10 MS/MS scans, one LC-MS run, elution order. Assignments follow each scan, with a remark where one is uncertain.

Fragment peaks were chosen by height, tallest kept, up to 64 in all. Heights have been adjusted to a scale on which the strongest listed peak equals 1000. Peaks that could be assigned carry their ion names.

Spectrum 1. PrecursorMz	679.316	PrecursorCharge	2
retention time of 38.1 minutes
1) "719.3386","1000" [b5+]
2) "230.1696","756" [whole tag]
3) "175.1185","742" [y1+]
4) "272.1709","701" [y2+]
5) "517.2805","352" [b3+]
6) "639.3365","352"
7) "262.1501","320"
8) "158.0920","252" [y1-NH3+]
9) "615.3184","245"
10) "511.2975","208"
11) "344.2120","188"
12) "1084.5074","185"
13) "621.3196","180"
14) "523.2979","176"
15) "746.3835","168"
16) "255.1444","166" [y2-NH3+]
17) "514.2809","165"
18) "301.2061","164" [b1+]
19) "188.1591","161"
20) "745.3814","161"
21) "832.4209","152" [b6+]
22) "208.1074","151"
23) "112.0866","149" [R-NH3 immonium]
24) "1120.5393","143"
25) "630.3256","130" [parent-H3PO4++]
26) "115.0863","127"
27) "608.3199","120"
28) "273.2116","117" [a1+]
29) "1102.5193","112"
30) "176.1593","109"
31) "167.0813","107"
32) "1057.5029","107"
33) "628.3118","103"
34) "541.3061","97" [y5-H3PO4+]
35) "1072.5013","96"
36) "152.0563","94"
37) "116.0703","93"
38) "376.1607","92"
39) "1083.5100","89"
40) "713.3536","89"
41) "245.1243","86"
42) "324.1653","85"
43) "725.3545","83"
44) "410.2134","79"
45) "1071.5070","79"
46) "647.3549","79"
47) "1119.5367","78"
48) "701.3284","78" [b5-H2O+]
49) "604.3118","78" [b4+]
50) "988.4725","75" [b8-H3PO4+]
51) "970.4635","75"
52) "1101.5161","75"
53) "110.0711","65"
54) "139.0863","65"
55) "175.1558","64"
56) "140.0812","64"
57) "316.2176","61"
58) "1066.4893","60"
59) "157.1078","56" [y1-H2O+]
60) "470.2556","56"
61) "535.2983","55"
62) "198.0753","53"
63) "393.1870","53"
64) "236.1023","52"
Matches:
  [TMT6plex]-ATDSDLSS[Phospho]PR | fairly high, 95%
PTMs: a TMT 6/10/11-plex tag on the N-terminus and phosphorylation on S8

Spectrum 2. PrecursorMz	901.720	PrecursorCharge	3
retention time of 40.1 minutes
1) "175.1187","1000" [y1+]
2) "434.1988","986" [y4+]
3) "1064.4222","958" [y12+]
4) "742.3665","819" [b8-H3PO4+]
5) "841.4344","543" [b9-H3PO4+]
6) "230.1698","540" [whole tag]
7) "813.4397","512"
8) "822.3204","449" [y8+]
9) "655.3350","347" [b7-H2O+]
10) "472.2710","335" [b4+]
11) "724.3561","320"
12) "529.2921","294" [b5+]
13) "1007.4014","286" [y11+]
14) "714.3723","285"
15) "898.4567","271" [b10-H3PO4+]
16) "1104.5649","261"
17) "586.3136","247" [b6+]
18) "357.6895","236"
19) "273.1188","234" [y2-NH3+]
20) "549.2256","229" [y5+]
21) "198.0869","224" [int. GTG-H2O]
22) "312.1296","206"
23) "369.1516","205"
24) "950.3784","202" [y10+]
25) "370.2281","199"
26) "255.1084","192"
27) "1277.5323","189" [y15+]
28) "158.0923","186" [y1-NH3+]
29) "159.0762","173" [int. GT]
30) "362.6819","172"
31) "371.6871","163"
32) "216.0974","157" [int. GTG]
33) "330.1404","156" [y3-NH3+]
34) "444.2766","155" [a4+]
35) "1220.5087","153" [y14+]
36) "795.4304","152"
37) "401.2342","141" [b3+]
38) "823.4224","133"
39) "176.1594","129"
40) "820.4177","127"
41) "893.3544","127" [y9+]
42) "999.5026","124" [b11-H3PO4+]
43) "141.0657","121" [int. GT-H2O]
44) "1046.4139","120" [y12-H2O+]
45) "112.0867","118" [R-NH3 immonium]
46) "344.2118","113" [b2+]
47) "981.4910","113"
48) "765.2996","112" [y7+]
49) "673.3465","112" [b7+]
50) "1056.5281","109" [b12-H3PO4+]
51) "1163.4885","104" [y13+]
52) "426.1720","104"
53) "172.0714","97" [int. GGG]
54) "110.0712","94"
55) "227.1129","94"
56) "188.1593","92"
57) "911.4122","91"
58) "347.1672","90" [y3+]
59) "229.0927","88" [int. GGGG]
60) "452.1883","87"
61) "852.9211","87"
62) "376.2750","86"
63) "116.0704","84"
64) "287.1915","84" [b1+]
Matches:
  [TMT6plex]-GGGAGGSS[Phospho]VGTGGGGTGGVGGGAGSEDSGDR | fairly high, 90%
  [TMT6plex]-GGGAGGS[Phospho]SVGTGGGGTGGVGGGAGSEDSGDR | very low, 5%
The peaks do not settle the modification site.
PTMs: a TMT 6/10/11-plex tag on the N-terminus and phosphorylation on S8

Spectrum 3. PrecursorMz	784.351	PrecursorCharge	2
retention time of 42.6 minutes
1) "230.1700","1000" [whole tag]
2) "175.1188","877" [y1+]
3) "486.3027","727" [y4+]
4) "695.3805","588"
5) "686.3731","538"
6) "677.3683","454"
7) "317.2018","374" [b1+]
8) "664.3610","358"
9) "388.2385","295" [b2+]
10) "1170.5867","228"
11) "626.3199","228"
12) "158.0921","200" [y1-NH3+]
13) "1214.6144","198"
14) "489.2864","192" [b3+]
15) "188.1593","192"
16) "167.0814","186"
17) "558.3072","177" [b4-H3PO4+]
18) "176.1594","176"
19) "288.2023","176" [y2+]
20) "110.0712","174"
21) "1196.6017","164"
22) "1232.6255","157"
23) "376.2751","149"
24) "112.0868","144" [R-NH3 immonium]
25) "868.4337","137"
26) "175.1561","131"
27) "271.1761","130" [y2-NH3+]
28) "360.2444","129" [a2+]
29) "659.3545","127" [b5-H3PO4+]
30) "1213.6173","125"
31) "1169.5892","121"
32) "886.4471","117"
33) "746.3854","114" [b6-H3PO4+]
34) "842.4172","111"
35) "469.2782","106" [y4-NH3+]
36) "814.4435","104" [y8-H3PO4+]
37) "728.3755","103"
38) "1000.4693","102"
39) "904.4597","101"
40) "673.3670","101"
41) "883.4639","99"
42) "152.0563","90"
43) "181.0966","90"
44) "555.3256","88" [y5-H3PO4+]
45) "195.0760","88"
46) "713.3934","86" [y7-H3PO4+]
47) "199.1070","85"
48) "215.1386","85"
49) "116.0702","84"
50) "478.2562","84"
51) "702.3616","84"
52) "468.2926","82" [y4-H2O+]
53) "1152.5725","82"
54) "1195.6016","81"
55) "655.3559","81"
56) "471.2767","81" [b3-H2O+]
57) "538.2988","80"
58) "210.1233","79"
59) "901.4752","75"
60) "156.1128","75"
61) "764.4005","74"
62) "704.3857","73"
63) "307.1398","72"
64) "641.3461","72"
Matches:
  [TMT6plex]-SATS[Phospho]TSAS[Phospho]PTLR | medium, 75%
  [TMT6plex]-SAT[Phospho]STSAS[Phospho]PTLR | very low, 20%
The peaks do not settle the modification site.

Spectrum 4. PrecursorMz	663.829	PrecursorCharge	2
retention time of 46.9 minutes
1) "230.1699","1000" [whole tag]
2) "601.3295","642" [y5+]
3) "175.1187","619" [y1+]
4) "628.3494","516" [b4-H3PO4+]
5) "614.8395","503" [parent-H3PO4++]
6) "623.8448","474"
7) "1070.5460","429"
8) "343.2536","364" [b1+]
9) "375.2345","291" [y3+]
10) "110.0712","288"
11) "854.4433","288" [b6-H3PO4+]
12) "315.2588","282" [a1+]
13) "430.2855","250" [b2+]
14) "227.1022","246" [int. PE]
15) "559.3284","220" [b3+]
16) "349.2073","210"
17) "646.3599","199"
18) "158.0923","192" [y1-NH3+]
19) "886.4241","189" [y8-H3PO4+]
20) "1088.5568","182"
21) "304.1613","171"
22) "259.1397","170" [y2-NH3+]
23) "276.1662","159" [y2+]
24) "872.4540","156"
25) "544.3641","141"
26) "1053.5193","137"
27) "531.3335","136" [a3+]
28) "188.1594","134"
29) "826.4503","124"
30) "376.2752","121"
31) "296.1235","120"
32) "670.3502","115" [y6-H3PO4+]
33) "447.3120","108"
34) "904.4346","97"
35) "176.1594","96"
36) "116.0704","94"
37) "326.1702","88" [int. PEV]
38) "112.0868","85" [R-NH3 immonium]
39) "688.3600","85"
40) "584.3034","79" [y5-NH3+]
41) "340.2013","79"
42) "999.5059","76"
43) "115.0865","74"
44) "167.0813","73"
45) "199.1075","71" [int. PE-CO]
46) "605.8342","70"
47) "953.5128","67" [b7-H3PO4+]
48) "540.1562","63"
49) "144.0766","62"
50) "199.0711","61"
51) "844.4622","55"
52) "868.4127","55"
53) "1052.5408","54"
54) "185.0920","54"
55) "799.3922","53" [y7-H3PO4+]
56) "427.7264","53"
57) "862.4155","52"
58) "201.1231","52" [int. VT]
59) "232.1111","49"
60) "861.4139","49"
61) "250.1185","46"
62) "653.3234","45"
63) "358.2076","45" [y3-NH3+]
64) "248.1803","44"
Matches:
  [TMT6plex]-ISES[Phospho]PEVTR | high, 99%
PTMs: a TMT 6/10/11-plex tag on the N-terminus and phosphorylation on S4

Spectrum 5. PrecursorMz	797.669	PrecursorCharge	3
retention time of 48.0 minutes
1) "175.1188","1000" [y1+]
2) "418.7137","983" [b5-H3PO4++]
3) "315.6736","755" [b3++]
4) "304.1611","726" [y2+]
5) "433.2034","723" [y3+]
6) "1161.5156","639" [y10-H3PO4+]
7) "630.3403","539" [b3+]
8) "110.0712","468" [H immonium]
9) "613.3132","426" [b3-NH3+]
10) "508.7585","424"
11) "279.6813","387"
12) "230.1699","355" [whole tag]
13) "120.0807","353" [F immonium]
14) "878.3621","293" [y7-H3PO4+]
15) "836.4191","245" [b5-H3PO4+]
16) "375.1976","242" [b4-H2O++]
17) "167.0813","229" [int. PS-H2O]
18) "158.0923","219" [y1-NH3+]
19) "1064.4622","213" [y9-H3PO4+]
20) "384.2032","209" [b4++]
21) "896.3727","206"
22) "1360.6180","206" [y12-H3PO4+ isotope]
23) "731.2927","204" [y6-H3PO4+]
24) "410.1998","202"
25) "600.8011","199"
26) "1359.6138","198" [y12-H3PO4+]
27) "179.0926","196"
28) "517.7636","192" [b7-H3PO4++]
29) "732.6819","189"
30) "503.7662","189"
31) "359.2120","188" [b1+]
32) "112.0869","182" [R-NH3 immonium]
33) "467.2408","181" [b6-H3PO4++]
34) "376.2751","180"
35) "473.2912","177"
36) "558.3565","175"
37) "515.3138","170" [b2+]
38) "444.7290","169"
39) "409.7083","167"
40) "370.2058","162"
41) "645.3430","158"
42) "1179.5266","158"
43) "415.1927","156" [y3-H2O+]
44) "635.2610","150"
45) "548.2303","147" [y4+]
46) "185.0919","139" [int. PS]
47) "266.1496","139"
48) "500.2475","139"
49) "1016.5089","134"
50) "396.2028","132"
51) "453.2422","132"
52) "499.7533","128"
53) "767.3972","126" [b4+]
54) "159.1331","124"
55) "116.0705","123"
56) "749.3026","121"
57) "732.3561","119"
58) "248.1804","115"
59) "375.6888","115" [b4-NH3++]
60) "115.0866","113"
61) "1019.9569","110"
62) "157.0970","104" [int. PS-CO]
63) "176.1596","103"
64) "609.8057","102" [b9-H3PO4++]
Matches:
  [TMT6plex]-ERDHS[Phospho]PTPSVFNS[Phospho]DEER | low, 50%
  [TMT6plex]-ERDHS[Phospho]PTPS[Phospho]VFNSDEER | low, 45%
The peaks do not settle the modification site.

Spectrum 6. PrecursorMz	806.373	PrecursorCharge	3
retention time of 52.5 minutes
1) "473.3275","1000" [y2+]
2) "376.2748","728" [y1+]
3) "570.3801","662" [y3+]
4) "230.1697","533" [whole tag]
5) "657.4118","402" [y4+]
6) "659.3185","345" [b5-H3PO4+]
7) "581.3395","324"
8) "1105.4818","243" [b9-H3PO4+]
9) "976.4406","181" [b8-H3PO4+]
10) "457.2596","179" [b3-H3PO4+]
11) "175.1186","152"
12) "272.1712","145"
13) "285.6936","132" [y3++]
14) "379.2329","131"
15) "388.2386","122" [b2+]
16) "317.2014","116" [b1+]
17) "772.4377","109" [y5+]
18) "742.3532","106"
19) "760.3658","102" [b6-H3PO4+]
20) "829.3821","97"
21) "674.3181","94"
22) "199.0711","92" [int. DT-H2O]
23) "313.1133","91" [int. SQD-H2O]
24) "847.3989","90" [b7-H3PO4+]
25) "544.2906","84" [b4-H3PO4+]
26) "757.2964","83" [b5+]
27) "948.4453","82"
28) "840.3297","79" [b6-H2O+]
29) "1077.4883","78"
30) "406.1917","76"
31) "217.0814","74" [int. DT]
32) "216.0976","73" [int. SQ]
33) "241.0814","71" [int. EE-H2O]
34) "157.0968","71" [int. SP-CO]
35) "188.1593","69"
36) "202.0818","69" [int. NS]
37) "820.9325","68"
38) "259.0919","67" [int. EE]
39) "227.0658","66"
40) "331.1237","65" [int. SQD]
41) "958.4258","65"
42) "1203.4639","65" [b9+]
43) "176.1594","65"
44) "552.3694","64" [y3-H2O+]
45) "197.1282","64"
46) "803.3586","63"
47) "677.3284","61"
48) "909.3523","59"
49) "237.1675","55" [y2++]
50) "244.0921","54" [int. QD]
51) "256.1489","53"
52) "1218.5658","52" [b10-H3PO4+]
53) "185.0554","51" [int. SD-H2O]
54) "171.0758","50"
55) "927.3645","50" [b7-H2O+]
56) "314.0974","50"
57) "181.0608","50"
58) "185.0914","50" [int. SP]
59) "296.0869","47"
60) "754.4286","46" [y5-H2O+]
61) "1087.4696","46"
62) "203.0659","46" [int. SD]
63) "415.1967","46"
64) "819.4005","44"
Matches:
  [TMT6plex]-SAS[Phospho]SDTSEELNSQDSPPK[TMT6plex] | medium, 80%
  [TMT6plex]-SASS[Phospho]DTSEELNSQDSPPK[TMT6plex] | very low, 15%
The peaks do not settle the modification site.

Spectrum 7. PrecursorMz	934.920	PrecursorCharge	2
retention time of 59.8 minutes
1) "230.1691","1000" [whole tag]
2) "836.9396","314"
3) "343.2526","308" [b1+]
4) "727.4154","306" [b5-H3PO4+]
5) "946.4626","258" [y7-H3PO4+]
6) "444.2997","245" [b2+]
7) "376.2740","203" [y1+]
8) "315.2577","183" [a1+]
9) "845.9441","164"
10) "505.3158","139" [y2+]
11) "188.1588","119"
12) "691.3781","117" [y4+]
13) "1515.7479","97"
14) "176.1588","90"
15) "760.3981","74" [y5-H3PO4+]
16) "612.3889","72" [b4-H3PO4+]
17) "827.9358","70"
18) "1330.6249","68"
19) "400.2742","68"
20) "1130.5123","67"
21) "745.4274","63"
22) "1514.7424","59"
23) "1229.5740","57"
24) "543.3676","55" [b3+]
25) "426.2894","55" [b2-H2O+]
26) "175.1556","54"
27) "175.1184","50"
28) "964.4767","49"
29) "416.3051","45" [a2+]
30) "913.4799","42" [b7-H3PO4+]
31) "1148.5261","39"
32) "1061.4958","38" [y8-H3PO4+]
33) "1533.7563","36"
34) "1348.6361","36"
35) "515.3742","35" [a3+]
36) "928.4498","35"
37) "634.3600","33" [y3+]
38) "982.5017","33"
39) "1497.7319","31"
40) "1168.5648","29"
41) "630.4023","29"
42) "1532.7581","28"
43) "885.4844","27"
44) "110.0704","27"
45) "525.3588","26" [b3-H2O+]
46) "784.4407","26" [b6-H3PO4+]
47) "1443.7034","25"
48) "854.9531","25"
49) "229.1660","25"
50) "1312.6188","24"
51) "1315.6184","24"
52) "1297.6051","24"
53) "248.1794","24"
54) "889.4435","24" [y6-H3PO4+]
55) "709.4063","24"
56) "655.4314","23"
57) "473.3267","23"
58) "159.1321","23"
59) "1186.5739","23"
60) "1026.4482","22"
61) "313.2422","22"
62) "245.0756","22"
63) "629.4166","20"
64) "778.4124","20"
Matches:
  [TMT6plex]-LTVS[Phospho]DGES[Phospho]GEEK[TMT6plex] | high, 98%
PTMs: a TMT 6/10/11-plex tag on the N-terminus, phosphorylation on S4, phosphorylation on S8 and a TMT 6/10/11-plex tag on K12

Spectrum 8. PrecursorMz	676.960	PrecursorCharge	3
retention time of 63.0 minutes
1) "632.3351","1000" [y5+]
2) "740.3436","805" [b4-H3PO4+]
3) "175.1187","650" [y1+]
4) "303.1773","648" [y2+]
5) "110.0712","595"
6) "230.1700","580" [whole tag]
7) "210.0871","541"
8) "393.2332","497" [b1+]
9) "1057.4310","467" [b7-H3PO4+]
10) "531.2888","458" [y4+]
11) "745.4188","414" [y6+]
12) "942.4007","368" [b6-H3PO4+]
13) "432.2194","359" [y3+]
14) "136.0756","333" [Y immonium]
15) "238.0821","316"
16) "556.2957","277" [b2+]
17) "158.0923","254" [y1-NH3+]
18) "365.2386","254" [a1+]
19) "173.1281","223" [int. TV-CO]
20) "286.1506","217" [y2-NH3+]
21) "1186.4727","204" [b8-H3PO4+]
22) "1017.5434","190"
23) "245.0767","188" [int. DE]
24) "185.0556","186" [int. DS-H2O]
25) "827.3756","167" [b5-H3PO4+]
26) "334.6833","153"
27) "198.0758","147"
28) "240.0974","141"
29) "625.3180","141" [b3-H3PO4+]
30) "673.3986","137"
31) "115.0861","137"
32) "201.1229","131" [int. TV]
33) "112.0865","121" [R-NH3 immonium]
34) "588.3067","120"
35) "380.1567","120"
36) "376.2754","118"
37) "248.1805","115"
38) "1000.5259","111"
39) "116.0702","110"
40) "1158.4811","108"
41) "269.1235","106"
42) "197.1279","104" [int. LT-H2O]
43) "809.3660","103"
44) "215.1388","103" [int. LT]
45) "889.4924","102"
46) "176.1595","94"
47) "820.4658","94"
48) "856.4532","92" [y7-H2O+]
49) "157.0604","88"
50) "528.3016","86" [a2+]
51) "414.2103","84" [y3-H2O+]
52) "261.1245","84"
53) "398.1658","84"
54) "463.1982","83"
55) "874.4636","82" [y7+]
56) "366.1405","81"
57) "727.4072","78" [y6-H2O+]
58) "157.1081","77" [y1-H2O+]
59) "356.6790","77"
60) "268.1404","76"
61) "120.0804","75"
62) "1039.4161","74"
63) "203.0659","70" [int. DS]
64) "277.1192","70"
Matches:
  [TMT6plex]-YYS[Phospho]DSDDELTVEQR | fairly high, 85%
  [TMT6plex]-YYSDS[Phospho]DDELTVEQR | very low, 10%
The peaks do not settle the modification site.
PTMs: a TMT 6/10/11-plex tag on the N-terminus and phosphorylation on S3

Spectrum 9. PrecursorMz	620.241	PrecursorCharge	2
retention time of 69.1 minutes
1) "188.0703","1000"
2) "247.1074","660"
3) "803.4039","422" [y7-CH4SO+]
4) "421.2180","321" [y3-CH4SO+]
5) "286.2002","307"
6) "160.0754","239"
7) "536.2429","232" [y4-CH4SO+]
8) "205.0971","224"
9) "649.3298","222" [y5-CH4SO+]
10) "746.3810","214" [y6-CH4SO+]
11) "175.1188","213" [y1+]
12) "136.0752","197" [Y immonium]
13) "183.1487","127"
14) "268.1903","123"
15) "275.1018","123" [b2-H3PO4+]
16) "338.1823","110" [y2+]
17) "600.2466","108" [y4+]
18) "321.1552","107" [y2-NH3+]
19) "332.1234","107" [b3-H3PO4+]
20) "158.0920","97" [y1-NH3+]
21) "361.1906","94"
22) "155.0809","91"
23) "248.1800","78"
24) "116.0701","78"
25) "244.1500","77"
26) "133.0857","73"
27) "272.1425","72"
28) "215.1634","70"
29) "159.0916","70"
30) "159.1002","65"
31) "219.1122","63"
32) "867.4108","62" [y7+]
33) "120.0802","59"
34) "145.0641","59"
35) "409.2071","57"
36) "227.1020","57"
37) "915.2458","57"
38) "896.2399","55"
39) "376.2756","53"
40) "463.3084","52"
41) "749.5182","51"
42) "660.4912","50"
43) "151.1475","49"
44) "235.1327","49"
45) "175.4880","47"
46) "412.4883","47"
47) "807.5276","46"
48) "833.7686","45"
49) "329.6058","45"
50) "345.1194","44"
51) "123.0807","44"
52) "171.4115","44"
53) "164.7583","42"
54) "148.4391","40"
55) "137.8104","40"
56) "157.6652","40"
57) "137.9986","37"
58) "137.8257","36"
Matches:
  [Acetyl]-S[Phospho]YGPLDM[Oxidation]YR | high, 99%
PTMs: acetylation on the N-terminus, phosphorylation on S1 and oxidation on M7

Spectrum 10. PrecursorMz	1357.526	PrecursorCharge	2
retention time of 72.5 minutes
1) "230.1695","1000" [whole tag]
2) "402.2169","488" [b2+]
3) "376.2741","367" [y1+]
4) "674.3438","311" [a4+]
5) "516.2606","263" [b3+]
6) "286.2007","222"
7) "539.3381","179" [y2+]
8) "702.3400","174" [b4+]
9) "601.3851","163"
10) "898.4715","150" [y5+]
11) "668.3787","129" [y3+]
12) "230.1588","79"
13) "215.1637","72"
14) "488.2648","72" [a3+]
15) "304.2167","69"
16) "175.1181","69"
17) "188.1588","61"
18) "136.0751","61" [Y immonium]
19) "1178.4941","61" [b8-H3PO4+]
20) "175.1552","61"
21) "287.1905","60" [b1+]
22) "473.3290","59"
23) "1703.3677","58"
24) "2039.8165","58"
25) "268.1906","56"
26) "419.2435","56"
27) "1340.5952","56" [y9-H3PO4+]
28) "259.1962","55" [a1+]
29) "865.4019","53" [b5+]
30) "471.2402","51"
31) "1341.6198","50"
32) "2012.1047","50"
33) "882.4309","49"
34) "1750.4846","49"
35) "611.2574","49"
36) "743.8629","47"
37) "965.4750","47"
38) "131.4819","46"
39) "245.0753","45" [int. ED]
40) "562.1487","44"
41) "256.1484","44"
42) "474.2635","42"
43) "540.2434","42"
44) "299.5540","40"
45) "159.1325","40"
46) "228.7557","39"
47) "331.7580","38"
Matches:
  [TMT6plex]-GDNWYS[Phospho]EDEDT[Phospho]DTEEYK[TMT6plex] | high, 98%
PTMs: a TMT 6/10/11-plex tag on the N-terminus, phosphorylation on S6, phosphorylation on T11 and a TMT 6/10/11-plex tag on K17

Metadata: The sample was obtained from Homo sapiens. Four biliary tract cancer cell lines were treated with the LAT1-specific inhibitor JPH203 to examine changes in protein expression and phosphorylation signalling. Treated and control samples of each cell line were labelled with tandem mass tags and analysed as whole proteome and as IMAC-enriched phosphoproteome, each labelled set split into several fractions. Sample conditions: strain: KKU-100; material: biliary tract cancer cells; extract: IMAC phosphopeptide enrichment. Digestion was done with trypsin. Instrument | Q Exactive.